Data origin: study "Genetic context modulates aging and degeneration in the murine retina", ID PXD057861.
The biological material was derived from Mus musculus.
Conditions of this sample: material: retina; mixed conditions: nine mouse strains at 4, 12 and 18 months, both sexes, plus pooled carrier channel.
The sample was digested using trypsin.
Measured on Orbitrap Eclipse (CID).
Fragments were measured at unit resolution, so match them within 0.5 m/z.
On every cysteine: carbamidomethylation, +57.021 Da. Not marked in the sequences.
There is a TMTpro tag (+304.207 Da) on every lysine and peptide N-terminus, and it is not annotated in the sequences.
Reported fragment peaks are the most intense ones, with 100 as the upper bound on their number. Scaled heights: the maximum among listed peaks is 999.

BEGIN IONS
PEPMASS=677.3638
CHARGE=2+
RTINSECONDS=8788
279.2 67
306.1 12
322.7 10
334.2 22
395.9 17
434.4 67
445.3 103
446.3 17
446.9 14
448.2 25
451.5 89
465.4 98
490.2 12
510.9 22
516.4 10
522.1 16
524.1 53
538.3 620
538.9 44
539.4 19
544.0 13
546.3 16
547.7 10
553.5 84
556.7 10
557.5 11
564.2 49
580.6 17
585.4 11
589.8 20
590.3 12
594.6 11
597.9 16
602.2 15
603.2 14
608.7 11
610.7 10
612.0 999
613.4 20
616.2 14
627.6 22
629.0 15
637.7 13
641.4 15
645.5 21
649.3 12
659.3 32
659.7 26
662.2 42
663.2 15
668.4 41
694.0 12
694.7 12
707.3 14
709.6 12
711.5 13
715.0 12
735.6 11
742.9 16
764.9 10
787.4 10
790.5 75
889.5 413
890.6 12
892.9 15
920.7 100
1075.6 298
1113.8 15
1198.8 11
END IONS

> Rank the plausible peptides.
EPMQVWFL
Certainty: 99%

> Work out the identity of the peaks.
m/z 279.2: y2
m/z 465.4: y3
m/z 920.7: y7
m/z 434.4: b1
m/z 662.2: b3
m/z 790.5: b4
m/z 889.5: b5
m/z 1075.6: b6
m/z 448.2: y3-17
m/z 668.4: precursor-18^2+
m/z 663.2: b3 isotope
m/z 890.6: b5 isotope

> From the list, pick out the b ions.
b1, b3, b4, b5 and b6.

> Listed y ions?
y2, y3 and y7.

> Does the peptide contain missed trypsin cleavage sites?
None present.

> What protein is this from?
Guanylate cyclase soluble subunit beta-1 (Gucy1b1, O54865), residues 597 to 604.